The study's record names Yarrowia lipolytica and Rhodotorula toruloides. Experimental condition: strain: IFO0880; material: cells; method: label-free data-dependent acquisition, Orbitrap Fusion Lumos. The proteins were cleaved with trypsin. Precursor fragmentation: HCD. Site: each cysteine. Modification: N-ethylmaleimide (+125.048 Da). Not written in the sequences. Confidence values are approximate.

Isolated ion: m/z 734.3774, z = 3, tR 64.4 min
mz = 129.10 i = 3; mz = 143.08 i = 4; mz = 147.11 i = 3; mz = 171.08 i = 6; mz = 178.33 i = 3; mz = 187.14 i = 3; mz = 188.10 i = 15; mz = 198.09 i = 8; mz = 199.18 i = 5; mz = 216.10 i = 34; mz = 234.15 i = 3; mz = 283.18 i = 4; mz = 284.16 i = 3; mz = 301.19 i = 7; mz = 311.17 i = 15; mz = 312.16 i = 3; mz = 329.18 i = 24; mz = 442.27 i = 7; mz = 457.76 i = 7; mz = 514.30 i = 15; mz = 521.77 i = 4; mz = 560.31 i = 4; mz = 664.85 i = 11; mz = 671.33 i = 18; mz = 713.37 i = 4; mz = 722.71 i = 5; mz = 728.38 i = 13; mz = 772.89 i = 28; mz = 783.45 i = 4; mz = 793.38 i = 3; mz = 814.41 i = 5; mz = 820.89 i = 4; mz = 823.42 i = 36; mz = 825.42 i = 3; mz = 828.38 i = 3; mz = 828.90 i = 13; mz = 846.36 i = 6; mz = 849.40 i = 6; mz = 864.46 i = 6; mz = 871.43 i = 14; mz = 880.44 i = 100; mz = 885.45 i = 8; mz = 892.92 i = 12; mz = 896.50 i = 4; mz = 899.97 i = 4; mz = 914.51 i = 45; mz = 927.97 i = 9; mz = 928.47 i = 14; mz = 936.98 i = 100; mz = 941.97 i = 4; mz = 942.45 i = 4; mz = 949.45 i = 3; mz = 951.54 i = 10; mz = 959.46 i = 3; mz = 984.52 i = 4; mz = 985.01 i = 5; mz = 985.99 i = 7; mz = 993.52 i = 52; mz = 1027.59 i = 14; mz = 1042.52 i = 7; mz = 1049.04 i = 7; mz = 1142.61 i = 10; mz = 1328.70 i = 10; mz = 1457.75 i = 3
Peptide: NTLLNTSEWDIPTRPASASK, very high
Modifications: none
Elemental formula: C95H153N27O33
Calculated monoisotopic mass: 2200.1124 Da
Matched intensity: 78%
Measured neutral mass: 2200.110 Da
Order not fixed by the main ion series: N1-T2, P12-R14, P15-A18
Fragment matches: {"y1-H2O": 129.10, "y1": 147.11, "a2": 188.10, "b2-H2O": 198.09, "b2": 216.10, "y2": 234.15, "a3": 301.19, "b3-H2O": 311.17, "b3-NH3": 312.16, "b3": 329.18, "b4": 442.27, "y9^2": 457.76, "y10^2": 514.30, "y6": 560.31, "y12^2": 664.85, "parent-H2O^3": 728.38, "y14^2": 772.89, "y15-H2O^2": 814.41, "y15^2": 823.42, "y16-H2O^2": 871.43, "y16^2": 880.44, "y9-H2O": 896.50, "y9": 914.51, "y17-H2O^2": 927.97, "y17-NH3^2": 928.47, "y17^2": 936.98, "y18-H2O^2": 984.52, "y18-NH3^2": 985.01, "y18^2": 993.52, "y10": 1027.59, "y11": 1142.61, "y12": 1328.70, "y13": 1457.75}